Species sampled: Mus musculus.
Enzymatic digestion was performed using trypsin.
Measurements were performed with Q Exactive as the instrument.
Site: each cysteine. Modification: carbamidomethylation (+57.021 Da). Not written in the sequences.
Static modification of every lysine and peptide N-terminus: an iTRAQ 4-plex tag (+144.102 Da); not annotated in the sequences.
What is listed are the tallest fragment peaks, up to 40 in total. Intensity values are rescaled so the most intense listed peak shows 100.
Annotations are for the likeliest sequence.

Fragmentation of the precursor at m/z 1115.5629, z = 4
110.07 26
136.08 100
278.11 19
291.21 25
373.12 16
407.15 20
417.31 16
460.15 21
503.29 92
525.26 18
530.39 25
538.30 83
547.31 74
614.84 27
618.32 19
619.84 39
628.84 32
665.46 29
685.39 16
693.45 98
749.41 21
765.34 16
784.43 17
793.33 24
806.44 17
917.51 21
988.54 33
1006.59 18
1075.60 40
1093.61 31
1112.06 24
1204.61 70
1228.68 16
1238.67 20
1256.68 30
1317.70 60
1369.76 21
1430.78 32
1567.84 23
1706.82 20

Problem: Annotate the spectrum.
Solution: 503.29 is y4, 618.32 is y5 +D, 917.51 is y8 +SLV, 988.54 is y9 +A, 1204.61 is y11 +SE, 1317.70 is y12 +I, 1430.78 is y13 +L, 1567.84 is y14 +H, 784.43 is y14^2, 1112.06 is y20^2, 417.31 is b1 +K, 530.39 is b2 +L, 693.45 is b3 +Y, 1093.61 is b7, 547.31 is b7^2, 1256.68 is b8 +Y, 628.84 is b8^2, 1369.76 is b9 +L, 685.39 is b9^2, 749.41 is b10^2 +Q, 806.44 is b11^2 +N, 1075.60 is b7-H2O, 538.30 is b7-H2O^2, 1238.67 is b8-H2O, 619.84 is b8-H2O^2, 665.46 is a3, 1228.68 is a8, 278.11 is NY internal, 373.12 is PDC internal, 407.15 is NYE internal, 460.15 is PDCS internal, 110.07 is immonium H, 136.08 is immonium Y

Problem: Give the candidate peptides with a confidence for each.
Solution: KLYPSESYLQNYEVAYPDCSPVHLISEASLVDLNTR
Confidence: very strong
Alternative assignments: none found

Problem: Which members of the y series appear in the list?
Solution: y4, y5, y8, y9, y11, y12, y13, y14 and y20.

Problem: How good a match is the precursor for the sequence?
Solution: Computed m/z 1115.5647, giving -1.6 ppm error.

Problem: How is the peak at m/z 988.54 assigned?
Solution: m/z 988.54 is y9: the last 9 residues (ASLVDLNTR), charge 1+.

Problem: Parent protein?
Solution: Mitochondrial amidoxime reducing component 2 (Mtarc2, Q922Q1), residues 193 to 228.